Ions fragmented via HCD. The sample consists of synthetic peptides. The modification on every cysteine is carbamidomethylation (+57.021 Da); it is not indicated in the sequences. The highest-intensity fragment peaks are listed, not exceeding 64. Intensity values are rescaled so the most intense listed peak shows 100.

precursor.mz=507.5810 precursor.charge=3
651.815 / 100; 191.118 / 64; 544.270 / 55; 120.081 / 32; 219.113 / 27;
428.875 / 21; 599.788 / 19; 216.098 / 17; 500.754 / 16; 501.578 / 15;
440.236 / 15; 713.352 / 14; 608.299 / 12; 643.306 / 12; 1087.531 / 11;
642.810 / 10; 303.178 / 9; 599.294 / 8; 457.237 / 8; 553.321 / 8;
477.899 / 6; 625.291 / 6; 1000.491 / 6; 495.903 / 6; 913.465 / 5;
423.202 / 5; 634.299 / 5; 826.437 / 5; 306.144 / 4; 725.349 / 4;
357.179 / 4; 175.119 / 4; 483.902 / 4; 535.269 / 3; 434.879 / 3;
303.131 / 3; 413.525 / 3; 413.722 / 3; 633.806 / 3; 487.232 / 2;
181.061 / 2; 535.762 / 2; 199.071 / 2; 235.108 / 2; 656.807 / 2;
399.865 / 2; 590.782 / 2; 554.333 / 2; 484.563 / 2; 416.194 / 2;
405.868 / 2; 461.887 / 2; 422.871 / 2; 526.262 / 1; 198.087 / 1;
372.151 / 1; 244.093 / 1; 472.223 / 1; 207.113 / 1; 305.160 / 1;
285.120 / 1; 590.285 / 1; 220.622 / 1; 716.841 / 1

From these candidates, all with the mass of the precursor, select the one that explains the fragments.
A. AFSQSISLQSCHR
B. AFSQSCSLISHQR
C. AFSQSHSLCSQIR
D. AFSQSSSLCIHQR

Best fit: D
The number of matched b and y ions is 10 for A, 13 for B, 10 for C and 20 for D.

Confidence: confident
Annotated peaks: {"y11 2+": 651.815, "a2": 191.118, "y9 2+": 544.270, "immonium F": 120.081, "b2": 219.113, "y10-NH3 2+": 599.788, "internal-SQ": 216.098, "y8 2+": 500.754, "parent-H2O 3+": 501.578, "y3": 440.236, "y5": 713.352, "y10 2+": 608.299, "y11-NH3 2+": 643.306, "y9": 1087.531, "y11-H2O 2+": 642.810, "y2": 303.178, "y10-H2O 2+": 599.294, "y7 2+": 457.237, "y4": 553.321, "y8": 1000.491, "y7": 913.465, "y6": 826.437, "b3": 306.144, "y12 2+": 725.349, "y5 2+": 357.179, "y1": 175.119, "y12 3+": 483.902, "y9-H2O 2+": 535.269, "y11 3+": 434.879, "internal-SQS": 303.131, "y6 2+": 413.722, "internal-FS": 235.108, "b4-H2O": 416.194, "y10 3+": 405.868, "internal-SQ-H2O": 198.087, "internal-FS-CO": 207.113, "internal-SQS-H2O": 285.120, "y3 2+": 220.622, "y12-NH3 2+": 716.841}